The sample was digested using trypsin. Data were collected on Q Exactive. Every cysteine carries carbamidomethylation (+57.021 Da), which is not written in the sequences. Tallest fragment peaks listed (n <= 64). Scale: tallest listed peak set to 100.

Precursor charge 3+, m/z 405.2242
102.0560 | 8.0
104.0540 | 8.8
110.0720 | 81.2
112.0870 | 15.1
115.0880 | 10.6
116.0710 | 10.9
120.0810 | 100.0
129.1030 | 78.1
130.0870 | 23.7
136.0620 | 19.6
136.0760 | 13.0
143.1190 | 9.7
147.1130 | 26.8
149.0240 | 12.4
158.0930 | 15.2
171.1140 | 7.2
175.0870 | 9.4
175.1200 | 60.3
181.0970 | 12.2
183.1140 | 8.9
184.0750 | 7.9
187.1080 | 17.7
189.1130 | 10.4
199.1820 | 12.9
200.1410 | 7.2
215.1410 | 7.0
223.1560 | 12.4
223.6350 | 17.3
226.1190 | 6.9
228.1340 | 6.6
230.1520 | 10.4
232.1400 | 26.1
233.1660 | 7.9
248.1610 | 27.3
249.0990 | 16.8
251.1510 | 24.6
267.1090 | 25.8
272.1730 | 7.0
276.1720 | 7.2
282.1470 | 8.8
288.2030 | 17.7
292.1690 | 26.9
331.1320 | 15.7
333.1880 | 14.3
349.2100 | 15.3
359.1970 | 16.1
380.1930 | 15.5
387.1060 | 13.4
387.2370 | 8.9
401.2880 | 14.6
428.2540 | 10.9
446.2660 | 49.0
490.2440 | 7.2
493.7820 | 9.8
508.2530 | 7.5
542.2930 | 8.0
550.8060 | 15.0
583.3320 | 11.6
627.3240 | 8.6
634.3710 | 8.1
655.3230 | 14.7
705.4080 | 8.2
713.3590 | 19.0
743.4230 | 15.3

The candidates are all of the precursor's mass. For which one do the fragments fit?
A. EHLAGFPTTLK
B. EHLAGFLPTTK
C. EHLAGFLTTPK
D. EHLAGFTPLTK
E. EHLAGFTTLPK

Final answer: B, EHLAGFLPTTK. b and y ions matched: 6 for A, 10 for B, 8 for C, 7 for D and 6 for E.

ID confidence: firm
What each peak is: 102.0560 -> a1, 110.0720 -> immonium H, 116.0710 -> y2-NH3++, 120.0810 -> immonium F, 129.1030 -> y1-H2O, 130.0870 -> y1-NH3, 147.1130 -> y1, 223.1560 -> internal HL-CO, 223.6350 -> y4++, 226.1190 -> b4++, 230.1520 -> y2-H2O, 248.1610 -> y2, 249.0990 -> b2-H2O, 251.1510 -> internal HL, 267.1090 -> b2, 349.2100 -> y3, 380.1930 -> b3, 428.2540 -> y4-H2O, 446.2660 -> y4, 490.2440 -> b5-H2O, 508.2530 -> b5, 627.3240 -> a6, 655.3230 -> b6